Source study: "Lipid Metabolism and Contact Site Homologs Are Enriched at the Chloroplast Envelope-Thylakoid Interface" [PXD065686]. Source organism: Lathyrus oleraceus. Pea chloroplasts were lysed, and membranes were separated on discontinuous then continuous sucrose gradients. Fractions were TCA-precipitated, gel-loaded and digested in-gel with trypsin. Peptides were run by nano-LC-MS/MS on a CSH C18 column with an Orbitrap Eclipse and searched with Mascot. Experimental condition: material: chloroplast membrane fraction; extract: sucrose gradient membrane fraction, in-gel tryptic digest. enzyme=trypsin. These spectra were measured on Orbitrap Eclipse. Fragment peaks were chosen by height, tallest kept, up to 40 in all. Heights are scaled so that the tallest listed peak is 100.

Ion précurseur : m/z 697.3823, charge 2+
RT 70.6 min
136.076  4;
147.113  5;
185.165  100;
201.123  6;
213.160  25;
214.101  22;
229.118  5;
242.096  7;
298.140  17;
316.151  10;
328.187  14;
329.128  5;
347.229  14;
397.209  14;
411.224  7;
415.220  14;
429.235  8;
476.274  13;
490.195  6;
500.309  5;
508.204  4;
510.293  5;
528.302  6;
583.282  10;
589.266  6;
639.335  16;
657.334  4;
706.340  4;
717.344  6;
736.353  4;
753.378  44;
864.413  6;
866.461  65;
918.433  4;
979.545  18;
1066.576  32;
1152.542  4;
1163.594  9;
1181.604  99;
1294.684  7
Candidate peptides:
1. VIDSLINYETVK [99%]
Formula: C63H104N14O21; Theoretical neutral mass: 1392.7500 Da; Mass error: +0.0 ppm; Cleavages seen: 10 of 11; Stretches of unproven order: T10-V11
Interpreted peaks: 147.113 [y1], 347.229 [y3], 476.274 [y4], 639.335 [y5], 753.378 [y6], 866.461 [y7], 979.545 [y8], 1066.576 [y9], 1181.604 [y10], 1294.684 [y11], 213.160 [b2], 328.187 [b3], 415.220 [b4], 528.302 [b5], 736.353 [y6-NH3], 1163.594 [y10-H2O], 397.209 [b4-H2O], 510.293 [b5-H2O], 185.165 [a2], 500.309 [a5], 201.123 [int SL], 229.118 [int ID], 298.140 [int IDS-H2O], 316.151 [int IDS], 429.235 [int IDSL], 508.204 [int NYET], 136.076 [imm(Y)]